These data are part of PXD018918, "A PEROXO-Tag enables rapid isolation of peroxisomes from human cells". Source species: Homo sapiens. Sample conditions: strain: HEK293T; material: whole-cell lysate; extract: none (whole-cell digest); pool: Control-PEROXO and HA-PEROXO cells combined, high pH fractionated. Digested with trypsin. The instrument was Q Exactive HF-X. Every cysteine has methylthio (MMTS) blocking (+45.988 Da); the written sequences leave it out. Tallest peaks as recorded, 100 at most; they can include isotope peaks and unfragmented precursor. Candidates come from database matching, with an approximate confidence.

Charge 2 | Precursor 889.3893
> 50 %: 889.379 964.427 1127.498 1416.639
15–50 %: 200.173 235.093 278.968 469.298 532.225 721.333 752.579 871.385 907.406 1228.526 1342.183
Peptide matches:
1) CIVTSTYGWTANMER: good
Theoretical neutral mass: 1776.7633 Da | Mass error: +0.4 ppm | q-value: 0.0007 | Measured neutral mass: 1776.764 Da | Peptide ends: one end was not made by the enzyme | Order not fixed by the main ion series: C1-V3, T4-S5, T10-R15
What each peak is: 721.33 y6, 907.41 y7, 964.43 y8, 1127.50 y9, 1228.53 y10, 1416.64 y12, 871.39 b8, 532.23 b5-H2O, 235.09 a2